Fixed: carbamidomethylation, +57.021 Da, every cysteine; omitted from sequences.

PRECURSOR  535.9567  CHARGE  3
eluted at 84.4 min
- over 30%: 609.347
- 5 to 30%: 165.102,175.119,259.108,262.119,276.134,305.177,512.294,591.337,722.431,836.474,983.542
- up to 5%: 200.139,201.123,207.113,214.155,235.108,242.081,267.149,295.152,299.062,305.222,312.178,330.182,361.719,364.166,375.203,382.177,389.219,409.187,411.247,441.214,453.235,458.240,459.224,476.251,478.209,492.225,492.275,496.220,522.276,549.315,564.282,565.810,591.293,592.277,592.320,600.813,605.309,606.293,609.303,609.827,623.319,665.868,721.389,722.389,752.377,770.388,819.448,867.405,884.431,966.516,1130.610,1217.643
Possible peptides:
#1 FQISFFNLPTVHR: 99%
Mods: none
Precursor mass error: +1.2 ppm
Matched intensity: 86%
Bond coverage: 11 of 12
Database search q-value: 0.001
Protein match: DNA replication licensing factor MCM6 (MCM6, P53091)
Protein positions: 263-275
Measured neutral mass: 1604.848 Da
Peptide ends: one end was not made by the enzyme
Fragment annotation:
175.119 y1
312.178 y2
411.247 y3
512.294 y4
609.347 y5
305.177 y5++
722.431 y6
361.719 y6++
836.474 y7
983.542 y8
492.275 y8++
1130.610 y9
565.810 y9++
1217.643 y10
665.868 y11++
276.134 b2
389.219 b3
476.251 b4
623.319 b5
770.388 b6
884.431 b7
295.152 y2-NH3
591.337 y5-H2O
592.320 y5-NH3
819.448 y7-NH3
966.516 y8-NH3
600.813 y10-NH3++
721.389 y12-NH3++
259.108 b2-NH3
458.240 b4-H2O
459.224 b4-NH3
605.309 b5-H2O
606.293 b5-NH3
752.377 b6-H2O
867.405 b7-NH3
201.123 int. IS
207.113 int. SF-CO
235.108 int. SF
262.119 int. FN
364.166 int. SFF-H2O
375.203 int. FNL
382.177 int. SFF
409.187 int. FFN
496.220 int. SFFN

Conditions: The sample under study is from Saccharomyces cerevisiae. Sample details: run type: fraction series; material: purified MCM2-7 double hexamer-Sld3/Sld7 protein complex; treatment: BS3 crosslinking; dose: 5 mM BS3; extract: tryptic peptides, size exclusion enriched crosslinked peptides; fraction: SEC fraction 9. Proteins were cut into peptides with trypsin. Note that the instrument was Orbitrap Fusion Lumos.